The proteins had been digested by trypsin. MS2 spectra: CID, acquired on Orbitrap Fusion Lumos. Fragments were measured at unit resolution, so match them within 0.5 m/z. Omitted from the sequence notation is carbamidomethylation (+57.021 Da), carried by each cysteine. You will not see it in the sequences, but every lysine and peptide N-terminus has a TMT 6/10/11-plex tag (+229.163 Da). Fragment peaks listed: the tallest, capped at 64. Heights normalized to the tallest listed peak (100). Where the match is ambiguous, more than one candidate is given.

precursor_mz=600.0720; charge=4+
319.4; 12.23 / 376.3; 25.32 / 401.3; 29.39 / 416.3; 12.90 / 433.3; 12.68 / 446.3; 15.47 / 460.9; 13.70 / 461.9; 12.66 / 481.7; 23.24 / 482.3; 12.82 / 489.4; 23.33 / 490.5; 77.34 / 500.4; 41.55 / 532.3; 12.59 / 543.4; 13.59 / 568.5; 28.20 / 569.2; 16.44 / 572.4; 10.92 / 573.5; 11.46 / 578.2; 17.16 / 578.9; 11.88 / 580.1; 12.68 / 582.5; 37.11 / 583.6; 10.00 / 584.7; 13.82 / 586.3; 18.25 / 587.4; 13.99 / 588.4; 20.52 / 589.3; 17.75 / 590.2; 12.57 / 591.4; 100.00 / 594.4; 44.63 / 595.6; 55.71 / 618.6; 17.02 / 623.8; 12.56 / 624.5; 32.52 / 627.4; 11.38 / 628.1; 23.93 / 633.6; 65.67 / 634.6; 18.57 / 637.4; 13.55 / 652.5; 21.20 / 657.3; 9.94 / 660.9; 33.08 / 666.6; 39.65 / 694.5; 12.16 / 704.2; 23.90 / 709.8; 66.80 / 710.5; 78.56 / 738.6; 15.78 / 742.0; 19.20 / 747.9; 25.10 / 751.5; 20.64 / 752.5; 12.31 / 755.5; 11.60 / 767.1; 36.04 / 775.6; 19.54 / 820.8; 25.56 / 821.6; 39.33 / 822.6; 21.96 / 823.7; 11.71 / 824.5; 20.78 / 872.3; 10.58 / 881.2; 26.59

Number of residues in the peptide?
It contains 20 residues.

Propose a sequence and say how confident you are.
KEFGGPDGGDGGNGGHVILR (99%)

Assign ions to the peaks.
y3+	401.3
b4++	460.9
b5++	489.4
y10++	490.5
y4+	500.4
b16+++	633.6
y5+	637.4
b9++	652.5
b17+++	666.6
y6+	694.5
b10++	709.8
b11++	738.6
y7+	751.5
y7+ 13C	752.5
b12++	767.1
b15++	881.2